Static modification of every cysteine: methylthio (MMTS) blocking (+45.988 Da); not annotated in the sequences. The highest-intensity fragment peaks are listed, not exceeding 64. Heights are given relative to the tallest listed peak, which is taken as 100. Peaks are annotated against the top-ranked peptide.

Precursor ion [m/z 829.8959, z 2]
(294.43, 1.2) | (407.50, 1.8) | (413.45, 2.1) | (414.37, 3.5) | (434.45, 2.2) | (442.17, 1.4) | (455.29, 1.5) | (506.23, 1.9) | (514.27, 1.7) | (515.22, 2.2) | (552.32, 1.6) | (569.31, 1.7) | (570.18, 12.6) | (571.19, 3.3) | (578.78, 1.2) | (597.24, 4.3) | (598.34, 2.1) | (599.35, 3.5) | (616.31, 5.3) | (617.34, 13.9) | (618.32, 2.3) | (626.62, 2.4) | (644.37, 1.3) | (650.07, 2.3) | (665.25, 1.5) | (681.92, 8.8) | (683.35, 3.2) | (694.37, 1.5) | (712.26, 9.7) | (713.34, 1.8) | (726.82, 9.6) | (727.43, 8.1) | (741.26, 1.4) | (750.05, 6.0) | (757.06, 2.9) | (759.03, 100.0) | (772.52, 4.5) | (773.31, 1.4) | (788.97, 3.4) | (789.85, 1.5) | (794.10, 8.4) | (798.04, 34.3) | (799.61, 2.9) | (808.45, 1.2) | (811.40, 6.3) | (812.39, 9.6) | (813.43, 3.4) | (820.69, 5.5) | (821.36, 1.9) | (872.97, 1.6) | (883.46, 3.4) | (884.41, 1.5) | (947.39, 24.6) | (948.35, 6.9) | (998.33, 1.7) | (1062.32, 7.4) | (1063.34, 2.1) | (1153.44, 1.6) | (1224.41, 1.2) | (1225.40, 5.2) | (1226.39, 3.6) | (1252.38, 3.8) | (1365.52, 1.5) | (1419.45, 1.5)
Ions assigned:
y13^2+	759.03
y8	947.39
y5-H2O	617.34
b7	712.26
y11^2+	681.92
y14^2+	794.10
y9	1062.32
y8 isotope	948.35
p-H2O^2+	820.69
y10	1225.40
b6	597.24
b12	1252.38
y10 isotope	1226.39
b6 isotope	598.34
y9 isotope	1063.34
b7 isotope	713.34
Peptide call: AAPGHYDPSQEVLM[+15.9949]K, probability 0.99
Mods: oxidation on M14
Chemical formula: C72H111N19O24S
Error: +0.1 ppm
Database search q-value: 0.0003
Protein match: Zasp-like motif domain-containing protein (BEMITA_LOCUS12184, A0A9P0AMC1)
Residues: 38-52
Residues the ladder does not order: P3-G4, P8-V12, L13-K15

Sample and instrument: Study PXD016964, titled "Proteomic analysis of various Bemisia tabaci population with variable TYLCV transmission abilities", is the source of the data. Species: Bemisia tabaci. Recorded for this sample: material: whole adult insects; medium: cotton seedlings. The digestion used trypsin. Source instrument: LTQ Orbitrap Velos. Fragment masses are of low resolution, good to about 0.5 m/z.